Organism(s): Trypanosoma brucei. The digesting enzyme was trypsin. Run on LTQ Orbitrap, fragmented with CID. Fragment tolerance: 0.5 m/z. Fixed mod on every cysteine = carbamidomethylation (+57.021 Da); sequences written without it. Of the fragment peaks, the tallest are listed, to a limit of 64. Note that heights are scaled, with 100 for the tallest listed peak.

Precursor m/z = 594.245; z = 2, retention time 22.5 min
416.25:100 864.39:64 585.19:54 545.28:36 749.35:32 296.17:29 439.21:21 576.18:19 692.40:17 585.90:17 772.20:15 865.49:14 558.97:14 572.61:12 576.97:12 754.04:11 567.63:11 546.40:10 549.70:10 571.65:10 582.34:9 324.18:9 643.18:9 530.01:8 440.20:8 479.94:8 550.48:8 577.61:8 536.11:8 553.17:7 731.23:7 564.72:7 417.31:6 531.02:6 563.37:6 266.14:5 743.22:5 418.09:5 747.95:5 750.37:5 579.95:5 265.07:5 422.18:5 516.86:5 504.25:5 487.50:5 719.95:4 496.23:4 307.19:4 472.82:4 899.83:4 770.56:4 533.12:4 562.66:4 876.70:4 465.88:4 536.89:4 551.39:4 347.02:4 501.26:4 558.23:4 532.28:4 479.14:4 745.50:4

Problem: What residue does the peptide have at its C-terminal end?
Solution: It is arginine (R).

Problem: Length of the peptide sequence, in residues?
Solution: Residue count: 10.

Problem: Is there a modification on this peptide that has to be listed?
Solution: No, none.

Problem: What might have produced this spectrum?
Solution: CYDGFEPSGR - 0.99

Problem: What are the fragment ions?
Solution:
mz,ion
296.17,a2
324.18,b2
416.25,y4
417.31,y4 isotope
439.21,b3
440.20,b3 isotope
496.23,b4
545.28,y5
546.40,y5 isotope
585.19,precursor-H2O++
643.18,b5
692.40,y6
749.35,y7
750.37,y7 isotope
772.20,b6
864.39,y8
865.49,y8 isotope

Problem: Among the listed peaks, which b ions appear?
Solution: b2, b3, b4, b5 and b6.